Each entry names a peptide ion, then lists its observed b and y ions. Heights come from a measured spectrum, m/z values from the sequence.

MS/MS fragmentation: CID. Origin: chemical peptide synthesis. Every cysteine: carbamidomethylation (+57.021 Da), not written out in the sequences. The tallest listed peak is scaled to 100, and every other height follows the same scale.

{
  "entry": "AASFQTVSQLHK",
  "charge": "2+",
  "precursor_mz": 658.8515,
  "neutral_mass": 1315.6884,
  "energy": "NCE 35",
  "mz_array": [230.114, 284.172, 356.211, 377.182, 397.256, 505.241, 525.314, 544.298, 587.814, 606.288, 612.346, 623.333, 705.357, 711.415, 792.389, 812.462, 920.447, 940.521, 1033.531, 1087.589, 1170.590, 1174.621],
  "intensity_array": [3.9, 12.6, 2.7, 2.8, 11.2, 6.0, 17.2, 29.3, 100.0, 12.4, 54.3, 31.0, 7.5, 32.7, 4.0, 66.8, 3.1, 24.4, 8.0, 14.5, 26.6, 2.4],
  "assignment": ["b3", "y2", "y6 2+", "b4", "y3", "b5", "y4", "y9 2+", "y10 2+", "b6", "y5", "y11 2+", "b7", "y6", "b8", "y7", "b9", "y8", "b10", "y9", "b11", "y10"]
}

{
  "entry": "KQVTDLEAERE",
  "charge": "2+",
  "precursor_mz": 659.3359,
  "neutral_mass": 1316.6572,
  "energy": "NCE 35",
  "mz_array": [257.161, 304.162, 317.146, 356.229, 373.688, 407.719, 431.201, 433.204, 443.237, 457.277, 481.725, 504.241, 531.259, 572.304, 595.288, 633.284, 685.388, 746.368, 814.430, 861.395, 885.468, 962.443, 1014.510, 1061.511, 1170.611, 1189.570],
  "intensity_array": [5.4, 12.9, 0.1, 9.6, 0.1, 0.4, 0.2, 7.9, 0.2, 4.2, 0.8, 38.3, 0.5, 30.6, 22.6, 32.3, 6.8, 79.1, 12.9, 31.9, 3.9, 88.7, 9.6, 100.0, 0.4, 67.2],
  "assignment": ["b2", "y2", "y5 2+", "b3", "y6 2+", "b7 2+", "y7 2+", "y3", "b8 2+", "b4", "y8 2+", "y4", "y9 2+", "b5", "y10 2+", "y5", "b6", "y6", "b7", "y7", "b8", "y8", "b9", "y9", "b10", "y10"]
}

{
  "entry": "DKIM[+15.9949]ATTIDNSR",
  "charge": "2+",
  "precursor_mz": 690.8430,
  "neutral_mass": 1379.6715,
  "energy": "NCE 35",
  "mz_array": [244.129, 262.151, 353.180, 357.213, 376.194, 389.194, 403.704, 439.222, 491.221, 503.250, 504.249, 560.271, 569.282, 575.286, 603.787, 604.305, 633.330, 676.333, 705.353, 777.381, 806.400, 877.437, 890.465, 1005.492, 1024.473, 1119.535, 1137.557, 1206.567],
  "intensity_array": [15.1, 4.0, 2.1, 25.9, 45.2, 1.8, 0.4, 0.7, 40.3, 2.8, 15.5, 3.9, 16.0, 20.5, 0.3, 23.5, 74.1, 13.3, 43.8, 4.7, 62.5, 78.8, 18.7, 37.5, 100.0, 5.5, 53.4, 1.6],
  "assignment": ["b2", "y2", "y6 2+", "b3", "y3", "b7 2+", "y7 2+", "y8 2+", "y4", "b9 2+", "b4", "b10 2+", "y10 2+", "b5", "b11 2+", "y5", "y11 2+", "b6", "y6", "b7", "y7", "y8", "b8", "b9", "y9", "b10", "y10", "b11"]
}

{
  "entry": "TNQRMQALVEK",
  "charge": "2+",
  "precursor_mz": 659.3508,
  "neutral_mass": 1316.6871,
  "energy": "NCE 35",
  "mz_array": [216.098, 276.155, 280.176, 344.156, 344.205, 375.224, 380.182, 409.726, 415.701, 472.243, 487.776, 488.308, 500.258, 521.777, 551.805, 559.345, 586.298, 608.827, 631.298, 687.404, 759.357, 818.444, 830.394, 943.478, 974.545, 1042.546, 1102.604, 1171.589],
  "intensity_array": [0.9, 18.3, 0.6, 1.1, 1.1, 22.2, 3.0, 0.7, 6.6, 12.8, 2.8, 11.2, 7.5, 9.2, 8.7, 14.4, 5.5, 5.2, 13.6, 3.3, 23.7, 7.8, 25.0, 63.5, 3.7, 100.0, 2.2, 47.7],
  "assignment": ["b2", "y2", "y5 2+", "b3", "y6 2+", "y3", "b6 2+", "y7 2+", "b7 2+", "b8 2+", "y8 2+", "y4", "b4", "b9 2+", "y9 2+", "y5", "b10 2+", "y10 2+", "b5", "y6", "b6", "y7", "b7", "b8", "y8", "b9", "y9", "b10"]
}

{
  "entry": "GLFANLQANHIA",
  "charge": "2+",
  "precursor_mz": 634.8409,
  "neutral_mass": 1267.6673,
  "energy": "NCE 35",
  "mz_array": [203.139, 318.181, 327.172, 340.198, 389.218, 440.735, 454.241, 476.254, 503.261, 525.278, 533.775, 549.788, 590.317, 606.330, 616.345, 653.337, 744.404, 766.421, 815.441, 880.464, 929.484, 951.501, 1066.543, 1098.569, 1179.627],
  "intensity_array": [3.7, 19.2, 1.3, 18.9, 17.9, 1.3, 39.9, 7.1, 10.9, 100.0, 69.1, 96.2, 75.6, 11.5, 47.0, 61.6, 24.2, 35.1, 21.2, 66.8, 13.4, 38.2, 28.3, 10.3, 0.4],
  "assignment": ["y2", "b3", "y6 2+", "y3", "b4", "y8 2+", "y4", "y9 2+", "b5", "y5", "b10 2+", "y10 2+", "b11 2+", "y11 2+", "b6", "y6", "b7", "y7", "b8", "y8", "b9", "y9", "b10", "y10", "b11"]
}

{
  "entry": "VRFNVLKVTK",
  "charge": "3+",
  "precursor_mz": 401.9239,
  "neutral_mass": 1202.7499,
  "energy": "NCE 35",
  "mz_array": [147.113, 202.126, 238.166, 248.160, 256.177, 259.148, 294.708, 308.682, 344.242, 347.229, 365.224, 429.271, 475.324, 478.806, 517.288, 529.329, 552.848, 588.408, 616.357, 687.476, 729.441, 857.536],
  "intensity_array": [12.4, 0.6, 3.5, 13.8, 6.1, 8.2, 63.6, 13.5, 5.2, 51.7, 4.3, 2.2, 93.5, 27.7, 68.8, 26.7, 13.4, 56.9, 100.0, 2.8, 42.3, 5.7],
  "assignment": ["y1", "b3 2+", "y4 2+", "y2", "b2", "b4 2+", "y5 2+", "b5 2+", "y6 2+", "y3", "b6 2+", "b7 2+", "y4", "b8 2+", "b4", "b9 2+", "y9 2+", "y5", "b5", "y6", "b6", "b7"]
}

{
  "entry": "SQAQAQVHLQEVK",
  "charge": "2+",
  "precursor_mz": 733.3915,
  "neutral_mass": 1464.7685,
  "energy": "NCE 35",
  "mz_array": [216.098, 246.181, 287.135, 375.224, 377.216, 415.194, 482.254, 486.231, 503.282, 526.298, 546.283, 590.328, 614.289, 616.366, 625.846, 660.339, 713.358, 753.425, 850.417, 852.494, 963.501, 980.552, 1051.589, 1091.559, 1179.648, 1220.602, 1250.685, 1319.670],
  "intensity_array": [16.2, 21.2, 21.8, 18.1, 1.1, 9.8, 8.6, 47.7, 38.0, 15.2, 8.8, 12.8, 22.8, 45.8, 100.0, 18.6, 25.0, 91.5, 50.4, 57.1, 71.7, 48.1, 97.2, 41.6, 18.7, 45.8, 35.1, 32.7],
  "assignment": ["b2", "y2", "b3", "y3", "y6 2+", "b4", "b9 2+", "b5", "y4", "y9 2+", "b10 2+", "y10 2+", "b6", "y5", "y11 2+", "b12 2+", "b7", "y6", "b8", "y7", "b9", "y8", "y9", "b10", "y10", "b11", "y11", "b12"]
}

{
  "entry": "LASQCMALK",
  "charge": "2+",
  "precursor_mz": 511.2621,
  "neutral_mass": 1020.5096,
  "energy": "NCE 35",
  "mz_array": [147.113, 185.128, 260.197, 272.160, 331.234, 375.685, 400.219, 419.202, 454.720, 462.274, 560.250, 622.305, 691.290, 750.364, 762.327, 837.396, 875.411, 908.433],
  "intensity_array": [2.6, 19.3, 6.8, 4.8, 7.7, 1.9, 2.8, 49.4, 10.7, 5.9, 3.6, 23.1, 4.6, 12.5, 6.8, 100.0, 12.9, 13.0],
  "assignment": ["y1", "b2", "y2", "b3", "y3", "y6 2+", "b4", "y7 2+", "y8 2+", "y4", "b5", "y5", "b6", "y6", "b7", "y7", "b8", "y8"]
}

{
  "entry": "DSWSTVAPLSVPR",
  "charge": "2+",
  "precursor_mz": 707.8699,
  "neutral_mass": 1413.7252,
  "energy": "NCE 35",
  "mz_array": [203.066, 272.172, 370.227, 371.240, 389.146, 458.272, 470.285, 476.178, 571.356, 577.225, 606.840, 650.356, 668.409, 676.294, 739.446, 747.331, 838.515, 844.384, 939.562, 957.468, 1026.594, 1044.500, 1143.568, 1212.674, 1240.621, 1299.706],
  "intensity_array": [0.3, 12.1, 1.0, 21.7, 5.0, 7.6, 1.8, 5.4, 3.5, 8.6, 6.3, 16.4, 73.8, 37.3, 100.0, 28.1, 30.7, 2.5, 18.6, 3.9, 39.0, 4.6, 9.5, 0.8, 1.9, 0.1],
  "assignment": ["b2", "y2", "y7 2+", "y3", "b3", "y4", "y9 2+", "b4", "y5", "b5", "y11 2+", "y12 2+", "y6", "b6", "y7", "b7", "y8", "b8", "y9", "b9", "y10", "b10", "b11", "y11", "b12", "y12"]
}

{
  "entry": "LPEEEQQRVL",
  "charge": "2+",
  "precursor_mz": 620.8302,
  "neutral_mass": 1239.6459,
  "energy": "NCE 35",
  "mz_array": [211.144, 231.170, 322.198, 340.187, 387.271, 451.241, 469.229, 505.749, 515.330, 555.283, 564.288, 598.272, 643.389, 726.330, 772.431, 854.389, 901.474, 1010.490, 1030.516, 1109.559, 1127.569],
  "intensity_array": [2.3, 2.2, 0.7, 4.2, 10.8, 1.2, 5.1, 24.7, 11.3, 50.6, 100.0, 10.3, 8.9, 3.9, 9.6, 3.1, 12.4, 4.7, 9.8, 0.9, 2.0],
  "assignment": ["b2", "y2", "y5 2+", "b3", "y3", "y7 2+", "b4", "b8 2+", "y4", "b9 2+", "y9 2+", "b5", "y5", "b6", "y6", "b7", "y7", "b8", "y8", "b9", "y9"]
}

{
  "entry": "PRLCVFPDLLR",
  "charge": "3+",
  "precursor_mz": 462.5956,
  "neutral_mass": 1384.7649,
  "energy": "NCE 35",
  "mz_array": [175.119, 254.161, 264.142, 288.203, 307.187, 313.676, 367.245, 380.721, 387.210, 401.287, 430.255, 435.736, 493.250, 510.271, 516.314, 527.276, 549.792, 566.813, 606.334, 613.367, 626.344, 644.863, 760.435, 773.413, 859.504, 985.492, 1098.576],
  "intensity_array": [0.4, 0.7, 1.5, 0.8, 42.6, 6.4, 0.3, 12.6, 100.0, 2.2, 0.2, 4.4, 1.5, 0.2, 3.2, 4.3, 1.2, 0.4, 0.6, 90.7, 20.0, 0.3, 4.5, 14.4, 0.2, 0.1, 0.1],
  "assignment": ["y1", "b2", "b4 2+", "y2", "y5 2+", "b5 2+", "b3", "y6 2+", "b6 2+", "y3", "y7 2+", "b7 2+", "b8 2+", "y8 2+", "y4", "b4", "b9 2+", "y9 2+", "b10 2+", "y5", "b5", "y10 2+", "y6", "b6", "y7", "b8", "b9"]
}